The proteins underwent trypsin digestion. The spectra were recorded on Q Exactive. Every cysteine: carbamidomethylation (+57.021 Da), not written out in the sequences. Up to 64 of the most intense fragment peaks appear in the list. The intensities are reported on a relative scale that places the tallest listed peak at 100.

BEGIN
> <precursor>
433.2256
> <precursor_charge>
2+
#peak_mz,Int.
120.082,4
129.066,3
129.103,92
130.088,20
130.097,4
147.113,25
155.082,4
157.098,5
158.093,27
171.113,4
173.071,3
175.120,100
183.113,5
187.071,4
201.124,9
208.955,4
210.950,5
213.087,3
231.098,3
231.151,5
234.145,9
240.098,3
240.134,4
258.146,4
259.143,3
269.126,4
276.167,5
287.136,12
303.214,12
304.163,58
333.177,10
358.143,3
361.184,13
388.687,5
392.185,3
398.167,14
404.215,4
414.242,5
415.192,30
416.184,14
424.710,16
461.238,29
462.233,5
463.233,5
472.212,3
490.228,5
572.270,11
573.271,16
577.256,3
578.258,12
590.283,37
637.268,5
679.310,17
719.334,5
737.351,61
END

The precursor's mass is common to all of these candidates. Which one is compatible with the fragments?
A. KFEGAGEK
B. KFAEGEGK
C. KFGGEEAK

The answer is A. Matching b and y ions: 9 for A, 6 for B and 5 for C.

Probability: 99%
Peak labels:
| m/z | ion |
|---|---|
| 120.082 | F immonium |
| 129.103 | y1-H2O |
| 130.088 | y1-NH3 |
| 147.113 | y1 |
| 258.146 | y2-H2O |
| 259.143 | b2-NH3 |
| 276.167 | b2 |
| 287.136 | b6-NH3²⁺ |
| 333.177 | y3 |
| 404.215 | y4 |
| 424.710 | prec-NH3²⁺ |
| 461.238 | y5 |
| 462.233 | b4 |
| 572.270 | y6-H2O |
| 573.271 | b6-NH3 |
| 590.283 | b6 |
| 719.334 | b7 |
| 737.351 | y7 |